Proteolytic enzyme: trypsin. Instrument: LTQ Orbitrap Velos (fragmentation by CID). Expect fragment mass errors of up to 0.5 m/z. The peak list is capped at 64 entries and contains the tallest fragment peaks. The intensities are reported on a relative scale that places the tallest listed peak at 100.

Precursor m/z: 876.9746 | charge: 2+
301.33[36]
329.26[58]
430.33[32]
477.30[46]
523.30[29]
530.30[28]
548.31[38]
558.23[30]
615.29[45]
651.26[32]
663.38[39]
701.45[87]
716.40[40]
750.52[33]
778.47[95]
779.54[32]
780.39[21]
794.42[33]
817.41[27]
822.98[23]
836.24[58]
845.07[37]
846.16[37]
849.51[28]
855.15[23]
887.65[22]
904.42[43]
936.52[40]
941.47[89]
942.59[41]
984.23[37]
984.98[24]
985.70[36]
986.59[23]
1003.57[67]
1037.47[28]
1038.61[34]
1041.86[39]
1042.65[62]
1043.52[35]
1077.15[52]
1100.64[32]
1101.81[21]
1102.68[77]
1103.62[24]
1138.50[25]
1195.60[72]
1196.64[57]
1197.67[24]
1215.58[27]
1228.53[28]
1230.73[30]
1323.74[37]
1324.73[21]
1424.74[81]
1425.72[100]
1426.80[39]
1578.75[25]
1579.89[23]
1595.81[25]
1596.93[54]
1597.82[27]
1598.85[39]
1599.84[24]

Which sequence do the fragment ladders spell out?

In neutral form, the 2+ precursor at m/z 876.9746 has a mass of 1751.935 Da.

y series, reading in from the C-terminus, initial value water plus a proton (19.018):
y ion 523.30: +504.28 = a gap, perhaps F + K(+229.16), or K(+229.16) + M(+15.99)
y ion 651.26: +127.96 = Q
y ion 750.52: +99.26 = V
y ion 849.51: +98.99 = V
y ion 936.52: +87.01 = S
y ion 1037.47: +100.95 = T
y ion 1138.50: +101.03 = T
y ion 1195.60: +57.10 = G
y ion 1323.74: +128.14 = Q
y ion 1424.74: +101.00 = T
Interval from the last y ion to the full peptide (MH+): 328.20 = V with the terminal +229.16

b ladder from the N-terminus, baseline proton = 1.007:
b1 329.26: +328.25 = V with the terminal +229.16
b2 430.33: +101.07 = T
b3 558.23: +127.90 = Q
b4 615.29: +57.06 = G
b5 716.40: +101.11 = T
b6 817.41: +101.01 = T
b7 904.42: +87.01 = S
b8 1003.57: +99.15 = V
b9 1102.68: +99.11 = V
b10 1230.73: +128.05 = Q
b ion 1578.75: +348.02 = residues left unassigned
The gap from the last b ion to the whole peptide (MH+, less water) is 156.18, which corresponds to R

Combined: [TMT6plex]-VTQGTTSVVQ{348.02}R. These steps give only the mass of each gap.

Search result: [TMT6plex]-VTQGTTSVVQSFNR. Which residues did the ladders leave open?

The gap of 348.02 is SFN, calculated 348.143.
The peptide's calculated mass is 1751.937 Da.

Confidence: high, 99%
Assignments: 301.33 a1; 329.26 b1; 430.33 b2; 523.30 y4; 530.30 a3; 558.23 b3; 615.29 b4; 651.26 y5; 716.40 b5; 750.52 y6; 817.41 b6; 849.51 y7; 904.42 b7; 936.52 y8; 1003.57 b8; 1037.47 y9; 1102.68 b9; 1103.62 b9 M+1; 1138.50 y10; 1195.60 y11; 1196.64 y11 M+1; 1230.73 b10; 1323.74 y12; 1324.73 y12 M+1; 1424.74 y13; 1578.75 b13; 1579.89 b13 M+1